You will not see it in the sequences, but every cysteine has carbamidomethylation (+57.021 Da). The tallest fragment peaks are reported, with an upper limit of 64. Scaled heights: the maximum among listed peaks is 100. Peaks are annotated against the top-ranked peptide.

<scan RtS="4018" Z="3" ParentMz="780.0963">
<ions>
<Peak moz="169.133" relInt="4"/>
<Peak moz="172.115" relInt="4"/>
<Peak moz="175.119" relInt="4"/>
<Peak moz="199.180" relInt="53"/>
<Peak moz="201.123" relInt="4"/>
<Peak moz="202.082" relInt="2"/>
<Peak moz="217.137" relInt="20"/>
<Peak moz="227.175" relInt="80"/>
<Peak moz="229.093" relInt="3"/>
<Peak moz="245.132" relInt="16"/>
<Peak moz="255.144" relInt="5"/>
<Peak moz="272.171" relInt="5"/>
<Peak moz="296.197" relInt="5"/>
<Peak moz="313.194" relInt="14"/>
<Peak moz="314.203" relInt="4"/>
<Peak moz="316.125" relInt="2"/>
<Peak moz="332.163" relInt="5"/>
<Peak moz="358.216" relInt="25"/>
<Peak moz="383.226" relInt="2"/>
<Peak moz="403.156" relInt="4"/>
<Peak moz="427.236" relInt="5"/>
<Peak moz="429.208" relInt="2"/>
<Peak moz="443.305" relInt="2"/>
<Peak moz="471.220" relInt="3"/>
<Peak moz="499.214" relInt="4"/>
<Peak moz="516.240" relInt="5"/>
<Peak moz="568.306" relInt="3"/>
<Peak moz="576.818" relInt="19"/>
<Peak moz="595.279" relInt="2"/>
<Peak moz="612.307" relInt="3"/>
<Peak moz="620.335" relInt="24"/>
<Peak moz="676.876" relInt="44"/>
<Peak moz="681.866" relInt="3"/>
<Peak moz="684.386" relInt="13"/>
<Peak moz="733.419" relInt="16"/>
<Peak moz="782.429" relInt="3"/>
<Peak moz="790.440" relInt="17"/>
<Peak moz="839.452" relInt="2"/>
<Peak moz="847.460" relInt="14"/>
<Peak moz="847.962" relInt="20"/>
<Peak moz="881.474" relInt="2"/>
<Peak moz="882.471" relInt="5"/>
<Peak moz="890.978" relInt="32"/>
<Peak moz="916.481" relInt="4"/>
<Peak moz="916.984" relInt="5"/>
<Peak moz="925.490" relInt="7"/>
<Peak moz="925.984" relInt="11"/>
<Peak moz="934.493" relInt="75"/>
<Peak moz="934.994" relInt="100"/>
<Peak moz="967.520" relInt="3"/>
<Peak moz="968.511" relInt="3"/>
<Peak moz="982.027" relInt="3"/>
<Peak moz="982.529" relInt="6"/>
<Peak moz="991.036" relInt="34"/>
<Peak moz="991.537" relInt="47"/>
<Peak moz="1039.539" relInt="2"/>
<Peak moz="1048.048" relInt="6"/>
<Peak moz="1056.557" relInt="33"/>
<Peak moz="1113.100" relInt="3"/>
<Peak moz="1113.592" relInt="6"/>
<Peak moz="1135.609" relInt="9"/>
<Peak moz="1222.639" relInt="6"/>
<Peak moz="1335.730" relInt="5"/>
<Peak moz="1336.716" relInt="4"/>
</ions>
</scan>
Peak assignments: 175.12 y1 | 272.17 y2 | 684.39 y6 | 576.82 y11++ | 620.34 y12++ | 676.88 y13++ | 733.42 y14++ | 790.44 y15++ | 847.46 y16++ | 890.98 y17++ | 934.49 y18++ | 991.04 y19++ | 1056.56 y20++ | 1113.10 y21++ | 227.18 b2 | 358.22 b3 | 255.14 y2-NH3 | 967.52 y9-NH3 | 1135.61 y11-NH3 | 568.31 y11-NH3++ | 1222.64 y12-NH3 | 1335.73 y13-NH3 | 882.47 y17-NH3++ | 925.49 y18-H2O++ | 925.98 y18-NH3++ | 982.03 y19-H2O++ | 982.53 y19-NH3++ | 1048.05 y20-NH3++ | 199.18 a2 | 201.12 int LS | 202.08 int SN | 217.14 int LM-CO | 229.09 int NN | 245.13 int LM | 296.20 int ILS-H2O | 314.20 int ILS | 316.13 int SNN | 332.16 int MLS | 403.16 int SSNN | 429.21 int SNNI | 847.96 y16++ isotope | 934.99 y18++ isotope | 968.51 y9-NH3 isotope | 991.54 y19++ isotope | 1113.59 y21++ isotope | 1336.72 y13-NH3 isotope
Best match: ILMLSSNNILSPASGRPLAMPR [99%]
Elemental formula: C101H176N30O29S2
Monoisotopic mass: 2337.2661 Da
Precursor mass error: +0.4 ppm
Intensity explained: 92%
Bond coverage: 14 of 21
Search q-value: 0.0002
Species: Mycobacterium tuberculosis
Neutral mass: 2337.267 Da
Order taken from the database: P12-R16, P17-M20

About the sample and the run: Sample species: Mycobacterium tuberculosis TBR27. Proteins were cut into peptides with trypsin. Data were collected on Q Exactive.